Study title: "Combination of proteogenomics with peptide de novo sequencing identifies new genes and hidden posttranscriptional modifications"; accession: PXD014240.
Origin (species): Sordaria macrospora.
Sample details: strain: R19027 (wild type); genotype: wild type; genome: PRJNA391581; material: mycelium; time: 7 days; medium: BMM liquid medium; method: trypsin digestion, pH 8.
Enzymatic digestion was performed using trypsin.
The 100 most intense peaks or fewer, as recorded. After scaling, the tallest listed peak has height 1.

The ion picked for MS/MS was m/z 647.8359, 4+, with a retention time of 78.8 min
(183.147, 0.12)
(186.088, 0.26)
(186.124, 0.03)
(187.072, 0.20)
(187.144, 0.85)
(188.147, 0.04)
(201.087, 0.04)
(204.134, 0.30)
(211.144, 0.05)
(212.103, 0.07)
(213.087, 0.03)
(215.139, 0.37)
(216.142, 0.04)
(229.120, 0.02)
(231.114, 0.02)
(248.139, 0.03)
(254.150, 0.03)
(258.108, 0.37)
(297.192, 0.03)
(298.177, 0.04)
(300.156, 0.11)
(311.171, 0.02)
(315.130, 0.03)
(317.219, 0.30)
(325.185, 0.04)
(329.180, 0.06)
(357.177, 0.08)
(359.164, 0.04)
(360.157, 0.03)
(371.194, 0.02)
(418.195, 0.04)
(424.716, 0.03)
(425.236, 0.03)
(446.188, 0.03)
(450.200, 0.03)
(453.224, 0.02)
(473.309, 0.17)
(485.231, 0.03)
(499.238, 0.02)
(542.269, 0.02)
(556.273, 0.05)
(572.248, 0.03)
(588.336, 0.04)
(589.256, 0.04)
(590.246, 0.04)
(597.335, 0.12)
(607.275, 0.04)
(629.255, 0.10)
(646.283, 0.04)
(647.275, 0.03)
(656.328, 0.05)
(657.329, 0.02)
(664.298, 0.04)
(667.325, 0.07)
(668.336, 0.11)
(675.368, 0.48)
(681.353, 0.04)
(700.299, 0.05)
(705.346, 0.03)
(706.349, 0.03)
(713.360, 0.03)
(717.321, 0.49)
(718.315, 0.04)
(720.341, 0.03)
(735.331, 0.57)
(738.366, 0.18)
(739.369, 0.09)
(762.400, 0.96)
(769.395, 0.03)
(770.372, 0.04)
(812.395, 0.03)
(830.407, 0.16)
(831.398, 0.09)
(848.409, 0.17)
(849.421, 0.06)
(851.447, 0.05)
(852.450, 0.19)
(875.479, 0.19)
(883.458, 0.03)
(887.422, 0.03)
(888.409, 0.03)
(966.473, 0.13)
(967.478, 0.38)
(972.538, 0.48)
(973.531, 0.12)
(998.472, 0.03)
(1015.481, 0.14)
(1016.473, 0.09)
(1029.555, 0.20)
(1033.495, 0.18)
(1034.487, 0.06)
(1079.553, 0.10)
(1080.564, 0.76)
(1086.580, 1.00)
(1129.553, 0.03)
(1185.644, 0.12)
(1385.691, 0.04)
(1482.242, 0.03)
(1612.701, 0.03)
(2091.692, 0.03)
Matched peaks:
204.134	y2 +GK
317.219	y3 +I
473.309	y5 +GV
588.336	y6 +D
675.368	y7 +S
762.400	y8 +S
875.479	y9 +L
972.538	y10 +P
1029.555	y11 +G
1086.580	y12 +G
1185.644	y13 +V
607.275	b5
664.298	b6 +G
735.331	b7 +A
848.409	b8 +I
1033.495	b10 +GQ
186.124	y2-H2O
329.180	y7-H2O²⁺
713.360	y16-NH3²⁺
360.157	b3-NH3
589.256	b5-H2O
590.246	b5-NH3
717.321	b7-H2O
830.407	b8-H2O
887.422	b9-H2O
888.409	b9-NH3
1015.481	b10-H2O
1129.553	b11-NH3
248.139	a2
183.147	int PL-CO
186.088	int GQ
187.072	int GE
201.087	int EA
211.144	int PL
212.103	int GGP
258.108	int GEA
298.177	int PLS
300.156	int IGE
311.171	int VGGP
325.185	int GGPL
357.177	int GEAV
371.194	int IGEA
Putative peptide: QFTETGAIGQIGEAVGGPLSSDGVIGK
Match confidence: high
Chemical formula: C112H182N30O40; Precursor mass error: +0.6 ppm; Matched intensity: 60%; Bonds covered: 16 of 26; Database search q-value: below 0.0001; Protein match: Uncharacterized protein (SMACR_04724, A0A8S8ZL00); Protein positions: 52-78; Taxon: Sordaria macrospora; Measured neutral mass: 2587.314 Da